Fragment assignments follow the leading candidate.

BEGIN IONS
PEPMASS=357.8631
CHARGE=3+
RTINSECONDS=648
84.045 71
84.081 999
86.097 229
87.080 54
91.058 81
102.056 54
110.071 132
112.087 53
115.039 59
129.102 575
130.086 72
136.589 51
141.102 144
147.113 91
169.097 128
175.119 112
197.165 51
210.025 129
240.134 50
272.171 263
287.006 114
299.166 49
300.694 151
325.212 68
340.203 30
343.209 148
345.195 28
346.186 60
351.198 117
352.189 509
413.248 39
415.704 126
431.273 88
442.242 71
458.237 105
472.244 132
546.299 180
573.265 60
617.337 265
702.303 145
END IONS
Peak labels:
175.119	y1 +R
272.171	y2 +P
136.589	y2^2
343.209	y3 +A
458.237	y4 +D
573.265	y5 +D
702.303	y6 +E
415.704	y7^2 +K
472.244	y8^2 +I
299.166	b5-17^2
352.189	prec-17^3
84.045	immonium E-18
84.081	immonium K-17
86.097	immonium L/I
102.056	immonium E
112.087	immonium R-17
Proposed peptide: KIKEDDAPR
Certainty: 99%
Modified residues: none; Formula: C45H78N14O16; Calculated monoisotopic mass: 1070.5720 Da; Precursor mass error: -4.2 ppm; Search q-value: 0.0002; Source protein: Transcriptional repressor protein YY1 (YY1, P25490); Measured neutral mass: 1070.567 Da

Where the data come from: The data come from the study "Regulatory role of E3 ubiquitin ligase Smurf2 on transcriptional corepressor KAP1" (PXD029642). Organism: Homo sapiens. Sample details: strain: HEK293T; material: cells; genotype: FLAG-KAP1 overexpression. The peptides come from proteins digested with trypsin. Measured on Q Exactive (HCD).